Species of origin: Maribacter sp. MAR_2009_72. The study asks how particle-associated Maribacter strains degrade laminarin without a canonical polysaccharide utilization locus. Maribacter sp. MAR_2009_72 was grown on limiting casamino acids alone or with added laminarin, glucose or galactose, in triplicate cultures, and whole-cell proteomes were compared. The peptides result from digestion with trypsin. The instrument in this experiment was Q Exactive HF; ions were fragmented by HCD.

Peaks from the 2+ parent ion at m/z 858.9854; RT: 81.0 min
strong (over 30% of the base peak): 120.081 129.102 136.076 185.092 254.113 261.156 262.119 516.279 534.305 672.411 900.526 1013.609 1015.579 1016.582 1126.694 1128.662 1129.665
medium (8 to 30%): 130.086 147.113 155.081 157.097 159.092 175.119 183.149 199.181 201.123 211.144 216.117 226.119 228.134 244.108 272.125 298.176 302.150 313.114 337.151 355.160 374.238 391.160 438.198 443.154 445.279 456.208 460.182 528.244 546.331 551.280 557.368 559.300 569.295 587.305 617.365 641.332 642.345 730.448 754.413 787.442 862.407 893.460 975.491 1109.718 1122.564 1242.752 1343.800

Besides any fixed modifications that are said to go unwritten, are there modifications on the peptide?
The answer is no.

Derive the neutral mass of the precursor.
It is 1715.956 Da, since (m/z − 1.00728) × 2 gives that value.

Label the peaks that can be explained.
y1: 147.113
y6: 672.411
y7: 787.442
y8: 900.526
y9: 1013.609
y10: 1126.694
b2: 262.119
b3: 391.160
y1-H2O: 129.102
y1-NH3: 130.086
b2-H2O: 244.108
b4-H2O: 460.182
imm F: 120.081

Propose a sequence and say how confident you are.
FNESIILLDPLMALK
Match probability: 99%

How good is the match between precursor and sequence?
Error +1.8 ppm vs. calculated m/z 858.9839.

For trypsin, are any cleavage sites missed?
The peptide contains none.

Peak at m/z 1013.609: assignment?
The identity of the m/z 1013.609 peak is y9: the last 9 residues (LLDPLMALK), charge 1+.

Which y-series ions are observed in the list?
y1, y6, y7, y8, y9 and y10.